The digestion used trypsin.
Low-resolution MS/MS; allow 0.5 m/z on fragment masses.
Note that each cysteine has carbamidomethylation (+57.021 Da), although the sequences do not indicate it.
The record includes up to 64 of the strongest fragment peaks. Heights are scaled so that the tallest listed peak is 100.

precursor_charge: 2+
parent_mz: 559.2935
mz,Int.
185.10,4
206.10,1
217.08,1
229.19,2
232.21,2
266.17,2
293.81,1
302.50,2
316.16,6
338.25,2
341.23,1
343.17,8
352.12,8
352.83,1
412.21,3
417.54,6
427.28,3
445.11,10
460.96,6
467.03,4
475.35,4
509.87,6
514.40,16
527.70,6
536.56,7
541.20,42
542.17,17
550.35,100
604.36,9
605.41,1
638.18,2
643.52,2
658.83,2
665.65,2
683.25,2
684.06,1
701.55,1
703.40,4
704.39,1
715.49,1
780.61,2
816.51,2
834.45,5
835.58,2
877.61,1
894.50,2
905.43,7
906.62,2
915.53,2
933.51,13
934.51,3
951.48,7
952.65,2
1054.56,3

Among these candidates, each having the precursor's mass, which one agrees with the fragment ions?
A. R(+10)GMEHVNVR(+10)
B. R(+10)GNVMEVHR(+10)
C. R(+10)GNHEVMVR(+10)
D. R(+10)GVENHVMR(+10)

Answer: C (R(+10)GNHEVMVR(+10)).

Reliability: 99%
What each peak is:
- y1, 185.10
- y4, 514.40
- y8, 951.48
- b4, 475.35
- b5, 604.36
- b6, 703.40
- b6²⁺, 352.12
- b7, 834.45
- b8, 933.51
- b7-H2O, 816.51
- b8-H2O, 915.53
- a8, 905.43
- parent-H2O²⁺, 550.35
- b5+i, 605.41
- b6+i, 704.39
- b7+i, 835.58
- y8+i, 952.65